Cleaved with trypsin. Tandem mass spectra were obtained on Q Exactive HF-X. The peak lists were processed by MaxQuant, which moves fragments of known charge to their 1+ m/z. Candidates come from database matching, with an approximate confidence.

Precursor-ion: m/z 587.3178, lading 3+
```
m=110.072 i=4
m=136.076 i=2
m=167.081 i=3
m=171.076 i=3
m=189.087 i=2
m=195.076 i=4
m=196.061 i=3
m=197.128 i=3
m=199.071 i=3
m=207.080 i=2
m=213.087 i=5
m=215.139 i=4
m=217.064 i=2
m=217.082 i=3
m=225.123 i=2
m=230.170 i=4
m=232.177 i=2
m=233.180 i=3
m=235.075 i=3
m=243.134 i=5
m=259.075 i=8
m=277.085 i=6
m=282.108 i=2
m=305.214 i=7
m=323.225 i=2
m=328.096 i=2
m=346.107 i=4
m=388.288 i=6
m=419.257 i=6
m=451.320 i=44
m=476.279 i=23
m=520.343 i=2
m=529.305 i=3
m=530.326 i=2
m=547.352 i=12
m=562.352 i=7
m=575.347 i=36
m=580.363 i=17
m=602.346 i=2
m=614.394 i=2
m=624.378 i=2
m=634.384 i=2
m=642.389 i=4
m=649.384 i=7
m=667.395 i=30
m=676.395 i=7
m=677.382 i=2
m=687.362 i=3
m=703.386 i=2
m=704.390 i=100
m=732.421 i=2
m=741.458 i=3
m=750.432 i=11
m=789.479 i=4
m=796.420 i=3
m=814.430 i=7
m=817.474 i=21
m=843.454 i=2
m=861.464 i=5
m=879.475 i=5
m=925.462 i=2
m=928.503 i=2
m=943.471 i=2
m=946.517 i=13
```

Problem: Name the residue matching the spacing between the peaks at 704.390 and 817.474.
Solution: The interval measures 113.084 and matches leucine or isoleucine (L/I), residue mass 113.084.

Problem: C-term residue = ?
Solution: K = lysine.

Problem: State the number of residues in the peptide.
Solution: A total of 10 residues.

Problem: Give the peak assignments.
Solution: 451.32 -> y1 +K(tmtpro); 580.36 -> y2 +E; 667.40 -> y3 +S; 814.43 -> y4 +M(ox); 943.47 -> y5 +E; 419.26 -> b1 +(tmtpro)-N; 476.28 -> b2 +G; 575.35 -> b3 +V; 704.39 -> b4 +E; 817.47 -> b5 +I; 946.52 -> b6 +E; 562.35 -> y2-H2O; 649.38 -> y3-H2O; 750.43 -> y4-CH4SO; 796.42 -> y4-H2O; 879.48 -> y5-CH4SO; 925.46 -> y5-H2O; 687.36 -> b4-NH3; 928.50 -> b6-H2O; 547.35 -> a3; 676.40 -> a4; 789.48 -> a5; 189.09 -> internal SE-CO; 199.07 -> internal SE-H2O; 207.08 -> internal M(ox)S-CO; 215.14 -> internal EI-CO; 217.06 -> internal M(ox)S-H2O; 217.08 -> internal SE; 225.12 -> internal EI-H2O; 235.08 -> internal M(ox)S; 243.13 -> internal EI; 259.08 -> internal EM(ox)-H2O; 277.09 -> internal EM(ox); 305.21 -> whole tag

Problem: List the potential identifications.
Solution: (tmtpro)-NGVEIEM(ox)SEK(tmtpro)
Conf.: near certain

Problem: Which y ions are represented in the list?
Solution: y1, y2, y3, y4 and y5.

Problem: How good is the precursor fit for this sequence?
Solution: Calculated m/z 587.3179 implies an error of -0.2 ppm.

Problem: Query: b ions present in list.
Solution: b1, b2, b3, b4, b5 and b6.